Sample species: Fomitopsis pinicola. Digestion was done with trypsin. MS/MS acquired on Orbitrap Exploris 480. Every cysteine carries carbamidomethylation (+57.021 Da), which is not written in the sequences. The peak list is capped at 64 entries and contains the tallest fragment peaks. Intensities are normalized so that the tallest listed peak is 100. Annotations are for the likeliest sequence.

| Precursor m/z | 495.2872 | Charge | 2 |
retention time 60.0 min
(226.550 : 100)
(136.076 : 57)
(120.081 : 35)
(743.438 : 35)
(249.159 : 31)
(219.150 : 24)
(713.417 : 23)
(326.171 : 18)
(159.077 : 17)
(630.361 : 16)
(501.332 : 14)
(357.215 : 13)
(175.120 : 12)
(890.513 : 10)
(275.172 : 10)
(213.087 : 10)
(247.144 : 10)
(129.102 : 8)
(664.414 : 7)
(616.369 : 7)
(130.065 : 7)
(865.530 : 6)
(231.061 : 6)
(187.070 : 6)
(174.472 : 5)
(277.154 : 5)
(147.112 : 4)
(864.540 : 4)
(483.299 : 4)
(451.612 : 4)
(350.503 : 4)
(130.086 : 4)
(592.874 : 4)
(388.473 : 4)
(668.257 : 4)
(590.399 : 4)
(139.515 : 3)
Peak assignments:
- 147.11: y1 +K
- 275.17: y3 +AG
- 501.33: y5 +LI
- 616.37: y6 +D
- 713.42: y7 +P
- 357.22: y7++
- 277.15: b2 +YL
- 129.10: y1-H2O
- 130.09: y1-NH3
- 249.16: a2
- 326.17: int(LPD)
- 136.08: Y immonium
Possible peptides: {"YLPDLIAGK": "99%"}
Mods: none | Molecular formula: C47H76N10O13 | Theoretical neutral mass: 988.5593 Da | Error: +0.5 ppm | Bond coverage: 5 of 8 | Protein match: Acyl-CoA dehydrogenase NM domain-like protein (FOMPIDRAFT_1037237, S8E1H6)